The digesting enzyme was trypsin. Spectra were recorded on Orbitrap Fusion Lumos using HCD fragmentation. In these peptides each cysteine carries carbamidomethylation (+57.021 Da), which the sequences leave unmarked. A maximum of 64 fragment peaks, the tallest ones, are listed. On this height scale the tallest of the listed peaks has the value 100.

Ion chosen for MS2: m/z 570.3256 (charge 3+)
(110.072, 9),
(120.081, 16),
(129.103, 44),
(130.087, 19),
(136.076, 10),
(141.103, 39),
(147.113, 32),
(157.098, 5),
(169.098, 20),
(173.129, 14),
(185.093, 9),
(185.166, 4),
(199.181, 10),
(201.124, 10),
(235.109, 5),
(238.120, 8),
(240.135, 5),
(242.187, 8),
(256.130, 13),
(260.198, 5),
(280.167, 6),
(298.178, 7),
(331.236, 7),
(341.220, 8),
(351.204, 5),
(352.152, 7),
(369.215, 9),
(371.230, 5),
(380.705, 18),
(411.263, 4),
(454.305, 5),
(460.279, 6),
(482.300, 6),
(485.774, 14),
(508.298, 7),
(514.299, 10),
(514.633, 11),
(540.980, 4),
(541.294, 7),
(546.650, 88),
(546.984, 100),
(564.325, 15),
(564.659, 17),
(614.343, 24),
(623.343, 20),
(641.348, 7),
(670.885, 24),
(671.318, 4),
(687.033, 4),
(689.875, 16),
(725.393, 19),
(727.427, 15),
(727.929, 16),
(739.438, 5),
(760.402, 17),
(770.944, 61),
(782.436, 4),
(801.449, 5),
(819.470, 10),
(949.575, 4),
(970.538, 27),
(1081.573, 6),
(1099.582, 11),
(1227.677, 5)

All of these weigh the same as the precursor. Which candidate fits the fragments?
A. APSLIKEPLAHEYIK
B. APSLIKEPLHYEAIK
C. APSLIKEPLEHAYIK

APSLIKEPLHYEAIK, choice B. Matched b and y ions per candidate: 20 for A, 24 for B and 20 for C.

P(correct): 99%
Assigned peaks: 546.984 is y14+++ iso1, 546.650 is y14+++, 770.944 is y13++, 129.103 is y1-H2O+, 141.103 is a2+, 147.113 is y1+, 970.538 is y8+, 670.885 is y11++, 614.343 is y10++, 169.098 is b2+, 623.343 is y5+, 725.393 is b13++, 130.087 is y1-NH3+, 380.705 is y6++, 760.402 is y6+, 564.659 is parent-H2O+++ iso1, 689.875 is b12++, 727.929 is y12++ iso1, 727.427 is y12++, 564.325 is parent-H2O+++, 173.129 is SL-CO internal, 485.774 is y8++, 256.130 is b3+, 514.633 is y13+++ iso1, 1099.582 is y9+, 136.076 is imm. Y, 819.470 is y14++, 514.299 is y13+++, 201.124 is SL internal, 110.072 is imm. H, 185.093 is PS internal, 369.215 is b4+, 242.187 is y2-H2O+, 341.220 is a4+, 238.120 is b3-H2O+, 298.178 is PSL internal, 541.294 is y9-H2O++, 331.236 is y3+, 482.300 is b5+, 1081.573 is y9-H2O+, 280.167 is PSL-H2O internal, 460.279 is y4+, 351.204 is b4-H2O+, 157.098 is PS-CO internal, 260.198 is y2+, 1227.677 is y10+, 371.230 is IKE internal, 739.438 is b7+, 454.305 is a5+, 949.575 is b9+, 411.263 is PSLI internal